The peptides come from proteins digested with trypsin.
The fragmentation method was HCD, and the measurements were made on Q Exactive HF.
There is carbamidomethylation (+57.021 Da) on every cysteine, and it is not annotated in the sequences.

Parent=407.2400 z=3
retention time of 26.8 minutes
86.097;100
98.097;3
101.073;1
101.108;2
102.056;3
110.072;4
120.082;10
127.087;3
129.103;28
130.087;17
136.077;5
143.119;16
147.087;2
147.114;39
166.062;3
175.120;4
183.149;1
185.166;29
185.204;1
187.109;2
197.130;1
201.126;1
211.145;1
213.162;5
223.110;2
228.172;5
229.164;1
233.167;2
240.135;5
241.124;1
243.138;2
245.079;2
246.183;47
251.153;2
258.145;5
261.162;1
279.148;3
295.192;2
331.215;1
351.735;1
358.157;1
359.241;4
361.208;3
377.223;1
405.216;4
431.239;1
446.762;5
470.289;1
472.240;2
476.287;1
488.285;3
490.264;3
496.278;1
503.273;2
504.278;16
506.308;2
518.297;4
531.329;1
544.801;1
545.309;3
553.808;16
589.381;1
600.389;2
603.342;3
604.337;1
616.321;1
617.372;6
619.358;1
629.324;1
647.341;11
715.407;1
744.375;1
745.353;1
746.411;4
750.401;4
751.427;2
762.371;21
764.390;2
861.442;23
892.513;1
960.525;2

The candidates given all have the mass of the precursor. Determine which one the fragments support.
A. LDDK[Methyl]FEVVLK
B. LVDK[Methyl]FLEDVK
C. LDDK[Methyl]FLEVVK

Option B: LVDK[Methyl]FLEDVK.

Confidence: 90%
Annotation:
mz,ion
147.11,y1+
246.18,y2+
361.21,y3+
603.34,y5+
750.40,y6+
892.51,y7+
446.76,y7++
504.28,y8++
553.81,y9++
213.16,b2+
470.29,b4+
617.37,b5+
129.10,y1-H2O+
130.09,y1-NH3+
228.17,y2-H2O+
472.24,y4-H2O+
544.80,y9-H2O++
185.17,a2+
233.17,internal FL-CO
245.08,internal ED
258.15,internal DK[Methyl]
261.16,internal FL
405.22,internal DK[Methyl]F
518.30,internal DK[Methyl]FL
86.10,imm(L/I)
101.11,imm(K)
102.06,imm(E)
120.08,imm(F)